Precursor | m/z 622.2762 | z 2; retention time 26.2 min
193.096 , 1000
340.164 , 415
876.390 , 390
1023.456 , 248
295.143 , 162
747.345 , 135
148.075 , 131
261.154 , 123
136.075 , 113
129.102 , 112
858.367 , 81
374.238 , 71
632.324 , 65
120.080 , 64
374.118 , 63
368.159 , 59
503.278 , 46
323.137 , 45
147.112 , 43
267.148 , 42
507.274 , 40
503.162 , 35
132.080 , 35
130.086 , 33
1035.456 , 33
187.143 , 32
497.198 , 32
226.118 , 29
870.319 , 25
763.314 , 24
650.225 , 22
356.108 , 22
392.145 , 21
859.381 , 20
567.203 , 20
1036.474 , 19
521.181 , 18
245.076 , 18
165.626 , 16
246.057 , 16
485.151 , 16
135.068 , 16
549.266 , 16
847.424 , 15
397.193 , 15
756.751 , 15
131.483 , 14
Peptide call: [+57.0215]-YFEDEELNK, medium
Annotation:
F immonium	120.08
y1-H2O	129.10
y1-NH3	130.09
Y immonium	136.08
y1	147.11
a1	193.10
int(ED)	245.08
y2	261.15
a2	340.16
int(EDE-H2O)	356.11
b2	368.16
int(EDE)	374.12
y3	374.24
int(FED)	392.15
b3	497.20
int(EDEE)	503.16
y4	503.28
y5	632.32
y6	747.35
b6	870.32
y7	876.39
y8	1023.46

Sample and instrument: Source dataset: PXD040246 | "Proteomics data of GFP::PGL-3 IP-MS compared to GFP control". Taxon: Caenorhabditis elegans. Immunoprecipitation-mass spectrometry was used to identify protein components of PGL granules in heat-stressed Caenorhabditis elegans embryos. GFP::PGL-3 was pulled down with GFP-Trap beads from extracts of embryos grown at 26 °C and compared with a GFP-only control pull-down. The sample: material: embryos; treatment: heat stress (26 °C); extract: GFP-Trap immunoprecipitation. Peptides were generated by digestion with trypsin. Tandem mass spectra were obtained on Orbitrap Exploris 480 by means of HCD fragmentation.